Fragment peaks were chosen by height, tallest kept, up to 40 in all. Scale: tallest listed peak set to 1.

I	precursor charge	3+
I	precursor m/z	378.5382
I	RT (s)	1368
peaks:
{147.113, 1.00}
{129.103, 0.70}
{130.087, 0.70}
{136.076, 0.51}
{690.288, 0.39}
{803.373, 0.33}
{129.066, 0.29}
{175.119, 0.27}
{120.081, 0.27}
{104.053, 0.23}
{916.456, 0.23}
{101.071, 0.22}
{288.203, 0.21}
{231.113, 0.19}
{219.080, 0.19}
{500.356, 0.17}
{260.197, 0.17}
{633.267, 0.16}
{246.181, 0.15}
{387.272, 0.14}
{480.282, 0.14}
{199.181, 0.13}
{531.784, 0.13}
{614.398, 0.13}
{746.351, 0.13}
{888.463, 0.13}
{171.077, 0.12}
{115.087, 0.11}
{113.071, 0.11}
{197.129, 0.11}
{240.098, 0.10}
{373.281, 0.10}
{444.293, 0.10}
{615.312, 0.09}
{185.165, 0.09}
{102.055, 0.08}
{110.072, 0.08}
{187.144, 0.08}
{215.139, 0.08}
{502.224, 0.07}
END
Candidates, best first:
- AGMTREDLLK (0.99)
Mass error: +1.5 ppm
Matched intensity: 44%
Assignments: 101.071 (a2); 102.055 (immonium E); 104.053 (immonium M); 129.066 (b2); 129.103 (y1-H2O); 130.087 (y1-NH3); 147.113 (y1); 187.144 (y3²⁺); 260.197 (y2); 373.281 (y3); 502.224 (int TRED); 531.784 (y9²⁺)

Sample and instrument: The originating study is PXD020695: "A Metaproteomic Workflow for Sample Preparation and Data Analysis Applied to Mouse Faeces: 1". Experimental condition: organism: mouse gut metagenome; material: faeces. Protease for the digest: trypsin. Instrument used: Q Exactive HF. Fragmentation used: HCD.